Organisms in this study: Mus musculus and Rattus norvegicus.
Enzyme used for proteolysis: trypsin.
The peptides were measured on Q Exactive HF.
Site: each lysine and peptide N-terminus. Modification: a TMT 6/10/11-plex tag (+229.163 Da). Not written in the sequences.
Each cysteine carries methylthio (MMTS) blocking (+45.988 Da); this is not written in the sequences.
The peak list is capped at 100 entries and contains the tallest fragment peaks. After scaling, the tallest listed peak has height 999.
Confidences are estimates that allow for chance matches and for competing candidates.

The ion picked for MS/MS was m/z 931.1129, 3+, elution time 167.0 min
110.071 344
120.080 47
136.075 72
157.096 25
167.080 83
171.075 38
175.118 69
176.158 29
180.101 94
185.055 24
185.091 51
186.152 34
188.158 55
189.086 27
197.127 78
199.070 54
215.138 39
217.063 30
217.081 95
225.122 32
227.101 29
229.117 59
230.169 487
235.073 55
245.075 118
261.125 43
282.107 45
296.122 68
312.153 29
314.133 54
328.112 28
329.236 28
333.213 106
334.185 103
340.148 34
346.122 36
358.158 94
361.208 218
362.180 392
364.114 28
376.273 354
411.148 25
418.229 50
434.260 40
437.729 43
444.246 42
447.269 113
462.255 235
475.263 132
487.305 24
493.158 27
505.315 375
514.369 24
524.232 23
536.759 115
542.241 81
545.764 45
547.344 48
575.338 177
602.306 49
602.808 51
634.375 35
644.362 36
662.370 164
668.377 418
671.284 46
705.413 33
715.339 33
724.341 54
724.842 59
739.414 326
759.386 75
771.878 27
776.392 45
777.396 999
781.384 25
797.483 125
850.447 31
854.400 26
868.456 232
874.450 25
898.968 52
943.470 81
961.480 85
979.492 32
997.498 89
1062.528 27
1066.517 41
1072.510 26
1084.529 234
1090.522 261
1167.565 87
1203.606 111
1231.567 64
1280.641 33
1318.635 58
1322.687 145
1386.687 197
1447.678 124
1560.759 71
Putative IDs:
#1 MTLSDPSELDELM(ox)SEEAYEK 0.99
Formula: C113[13C]8H193N23[15N]2O45S2; Calculated mass: 2790.3233 Da; Cleavages seen: 19 of 19; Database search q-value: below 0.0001; Measured neutral mass: 2790.317 Da
Peak identities:
  136.075 Imm-Y
  157.096 int. PS-CO
  167.080 int. PS-H2O
  185.091 int. PS
  189.086 int. SE-CO
  197.127 int. TL-H2O
  199.070 int. SE-H2O
  215.138 int. TL
  217.063 int. M(ox)S-H2O
  217.081 int. SE
  229.117 int. LD
  230.169 whole tag
  235.073 int. M(ox)S
  245.075 int. DE
  261.125 int. LM(ox)
  296.122 int. PSE-H2O
  314.133 int. PSE
  328.112 int. SEE-H2O
  333.213 a1
  340.148 int. ELD-H2O
  346.122 int. SEE
  358.158 int. ELD
  361.208 b1
  364.114 int. M(ox)SE
  376.273 y1
  434.260 a2
  444.246 b2-H2O
  462.255 b2
  487.305 y2-H2O
  493.158 int. M(ox)SEE
  505.315 y2
  542.241 int. PSELD
  547.344 a3
  575.338 b3
  634.375 a4
  644.362 b4-H2O
  662.370 b4
  668.377 y3
  671.284 int. PSELDE
  739.414 y4
  759.386 b5-H2O
  777.396 b5
  850.447 y5-H2O
  868.456 y5
  874.450 b6
  943.470 b7-H2O
  961.480 b7
  979.492 y6-H2O
  997.498 y6
  1062.528 a8
  1066.517 y7-H2O
  1072.510 b8-H2O
  1084.529 y7
  1090.522 b8
  1167.565 y8-CH4SO
  1203.606 b9
  1231.567 y8
  1280.641 y9-CH4SO
  1318.635 b10
  1447.678 b11
  1560.759 b12